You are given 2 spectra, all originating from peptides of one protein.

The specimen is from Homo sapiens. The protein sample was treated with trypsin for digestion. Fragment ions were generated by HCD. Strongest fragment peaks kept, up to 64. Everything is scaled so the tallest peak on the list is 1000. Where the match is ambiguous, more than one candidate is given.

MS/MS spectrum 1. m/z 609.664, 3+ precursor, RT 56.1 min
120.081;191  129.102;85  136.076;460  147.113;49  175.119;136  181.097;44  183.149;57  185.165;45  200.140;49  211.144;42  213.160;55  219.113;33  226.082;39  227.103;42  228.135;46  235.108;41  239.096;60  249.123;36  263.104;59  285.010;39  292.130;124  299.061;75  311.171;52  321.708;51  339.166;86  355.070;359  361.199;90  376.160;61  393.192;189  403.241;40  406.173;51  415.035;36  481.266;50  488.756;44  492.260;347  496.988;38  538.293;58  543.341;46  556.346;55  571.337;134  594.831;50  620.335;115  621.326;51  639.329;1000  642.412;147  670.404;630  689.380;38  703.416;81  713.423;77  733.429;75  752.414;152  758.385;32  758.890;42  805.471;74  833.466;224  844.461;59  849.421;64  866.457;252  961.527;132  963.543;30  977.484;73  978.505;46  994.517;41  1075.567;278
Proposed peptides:
- GFRPLVYQNIFVSMR (confidence 99%)
Peak identities:
120.081;191[imm(F)]  129.102;85[unknown]  136.076;460[imm(Y)]  147.113;49[unknown]  175.119;136[y1]  181.097;44[unknown]  183.149;57[internal-PL-CO]  185.165;45[internal-LV-CO]  200.140;49[internal-NI-CO]  211.144;42[internal-PL]  213.160;55[internal-LV]  219.113;33[unknown]  226.082;39[unknown]  227.103;42[unknown]  228.135;46[internal-NI]  235.108;41[unknown]  239.096;60[unknown]  249.123;36[unknown]  263.104;59[unknown]  285.010;39[unknown]  292.130;124[internal-YQ]  299.061;75[unknown]  311.171;52[unknown]  321.708;51[unknown]  339.166;86[unknown]  355.070;359[unknown]  361.199;90[b3]  376.160;61[unknown]  393.192;189[y3]  403.241;40[unknown]  406.173;51[internal-YQN]  415.035;36[unknown]  481.266;50[b8^2]  488.756;44[y8-H2O^2]  492.260;347[y4]  496.988;38[unknown]  538.293;58[b9^2]  543.341;46[a5]  556.346;55[unknown]  571.337;134[b5]  594.831;50[b10^2]  620.335;115[unknown]  621.326;51[unknown]  639.329;1000[y5]  642.412;147[a6]  670.404;630[b6]  689.380;38[unknown]  703.416;81[unknown]  713.423;77[unknown]  733.429;75[unknown]  752.414;152[y6]  758.385;32[unknown]  758.890;42[unknown]  805.471;74[a7]  833.466;224[b7]  844.461;59[unknown]  849.421;64[unknown]  866.457;252[y7]  961.527;132[b8]  963.543;30[unknown]  977.484;73[y8-NH3]  978.505;46[unknown]  994.517;41[y8]  1075.567;278[b9]

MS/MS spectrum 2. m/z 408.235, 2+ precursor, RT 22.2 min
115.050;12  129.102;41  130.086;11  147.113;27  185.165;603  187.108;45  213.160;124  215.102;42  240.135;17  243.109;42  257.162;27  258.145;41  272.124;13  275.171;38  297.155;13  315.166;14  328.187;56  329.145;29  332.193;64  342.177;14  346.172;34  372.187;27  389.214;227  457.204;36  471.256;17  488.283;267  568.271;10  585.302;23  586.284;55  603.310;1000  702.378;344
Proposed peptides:
- IVDVGGQK (confidence 99%)
Peak identities:
115.050;12[internal-GG]  129.102;41[y1-H2O]  130.086;11[y1-NH3]  147.113;27[y1]  185.165;603[a2]  187.108;45[internal-VD-CO]  213.160;124[b2]  215.102;42[internal-VD]  240.135;17[unknown]  243.109;42[internal-GGQ]  257.162;27[y2-H2O]  258.145;41[y2-NH3]  272.124;13[internal-DVG]  275.171;38[y2]  297.155;13[unknown]  315.166;14[y3-NH3]  328.187;56[b3]  329.145;29[internal-DVGG]  332.193;64[y3]  342.177;14[internal-VGGQ]  346.172;34[unknown]  372.187;27[y4-NH3]  389.214;227[y4]  457.204;36[unknown]  471.256;17[y5-NH3]  488.283;267[y5]  568.271;10[unknown]  585.302;23[y6-H2O]  586.284;55[y6-NH3]  603.310;1000[y6]  702.378;344[y7]

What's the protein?
Guanine nucleotide-binding protein subunit alpha-15 (GNA15, P30679).

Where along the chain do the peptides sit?
GFRPLVYQNIFVSMR (77-91), IVDVGGQK (206-213).

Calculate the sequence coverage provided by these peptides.
Residues covered: 23; residues in the protein: 374; coverage: 6%.